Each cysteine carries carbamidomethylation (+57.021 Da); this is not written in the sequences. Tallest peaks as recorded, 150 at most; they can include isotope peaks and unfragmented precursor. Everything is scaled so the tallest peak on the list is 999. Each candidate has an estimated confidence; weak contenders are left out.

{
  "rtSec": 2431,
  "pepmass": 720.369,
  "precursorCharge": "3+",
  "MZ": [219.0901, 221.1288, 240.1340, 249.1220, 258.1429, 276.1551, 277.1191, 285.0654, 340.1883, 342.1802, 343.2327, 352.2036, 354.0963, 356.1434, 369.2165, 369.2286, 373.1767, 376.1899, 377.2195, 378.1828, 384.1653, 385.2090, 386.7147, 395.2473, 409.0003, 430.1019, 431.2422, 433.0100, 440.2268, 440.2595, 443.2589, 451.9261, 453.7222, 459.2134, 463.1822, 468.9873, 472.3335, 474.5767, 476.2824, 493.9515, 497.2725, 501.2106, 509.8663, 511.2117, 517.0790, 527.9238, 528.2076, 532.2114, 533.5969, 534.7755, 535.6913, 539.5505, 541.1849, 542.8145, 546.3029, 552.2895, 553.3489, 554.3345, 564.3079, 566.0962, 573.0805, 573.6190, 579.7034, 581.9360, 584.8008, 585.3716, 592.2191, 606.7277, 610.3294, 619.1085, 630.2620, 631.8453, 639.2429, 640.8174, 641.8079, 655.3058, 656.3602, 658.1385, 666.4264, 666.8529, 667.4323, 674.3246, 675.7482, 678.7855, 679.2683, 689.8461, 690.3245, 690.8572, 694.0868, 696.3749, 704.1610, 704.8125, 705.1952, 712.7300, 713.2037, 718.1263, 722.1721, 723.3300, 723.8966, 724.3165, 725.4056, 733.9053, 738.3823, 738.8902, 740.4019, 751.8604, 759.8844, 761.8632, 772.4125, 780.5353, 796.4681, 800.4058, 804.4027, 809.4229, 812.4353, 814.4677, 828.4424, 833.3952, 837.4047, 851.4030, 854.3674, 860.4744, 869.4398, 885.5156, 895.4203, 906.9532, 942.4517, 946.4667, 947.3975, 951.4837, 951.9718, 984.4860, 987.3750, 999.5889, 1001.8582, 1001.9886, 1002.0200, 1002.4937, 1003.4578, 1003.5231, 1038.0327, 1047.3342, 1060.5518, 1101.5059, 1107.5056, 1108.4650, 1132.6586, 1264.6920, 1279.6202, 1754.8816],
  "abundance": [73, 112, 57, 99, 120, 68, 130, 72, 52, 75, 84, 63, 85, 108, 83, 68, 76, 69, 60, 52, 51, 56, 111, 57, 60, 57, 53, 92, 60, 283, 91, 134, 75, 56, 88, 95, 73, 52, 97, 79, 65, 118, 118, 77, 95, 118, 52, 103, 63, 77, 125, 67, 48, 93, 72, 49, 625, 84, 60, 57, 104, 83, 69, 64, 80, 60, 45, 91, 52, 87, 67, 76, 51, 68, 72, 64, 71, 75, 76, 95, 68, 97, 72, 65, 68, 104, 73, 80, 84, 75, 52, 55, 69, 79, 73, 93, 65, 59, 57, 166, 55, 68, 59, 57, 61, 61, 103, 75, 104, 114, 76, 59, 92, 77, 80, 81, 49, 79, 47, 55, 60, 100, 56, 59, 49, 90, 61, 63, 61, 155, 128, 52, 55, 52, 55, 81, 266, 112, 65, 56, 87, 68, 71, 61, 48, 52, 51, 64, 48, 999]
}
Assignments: y3 +PVK 343.2327; y7 772.4125; y7++ 386.7147; y8 +I 885.5156; y8++ 443.2589; y11++ +TYL 631.8453; y12++ +E 696.3749; y14++ +ES 804.4027; y15 +F 1754.8816; y16++ +F 951.4837; y17++ +T 1001.9886; b3 +GVT 258.1429; b5 +FF 552.2895; y15-NH3++ 869.4398; b3-H2O 240.1340; y17++ 13C 1002.4937
Proposed peptides:
* GVTFFESETYLIEGDKPVK | 99%
Theoretical neutral mass: 2158.0834 Da
Bonds covered: 9 of 18
Source protein: Serine protease, peptidase family S9A (CCNA_03802, A0A0H3CD87)
Species: Caulobacter vibrioides
Observed mass: 2158.085 Da
Order not fixed by the main ion series: G1-V2, E6-S7, T9-L11, E13-K16, P17-K19
Apparently also in the isolation window: VDAVISHNSIDQVILIAPPR (3+), giving b4 385.2090; y4 440.2595; y6 666.4264; b12 1279.6202

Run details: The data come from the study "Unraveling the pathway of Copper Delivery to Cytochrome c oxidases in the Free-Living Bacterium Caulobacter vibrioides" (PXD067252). The sample material stems from Caulobacter vibrioides NA1000. Sample conditions: strain: NA1000; material: whole cells. Digestion protease: trypsin. For these measurements the instrument was timsTOF Pro.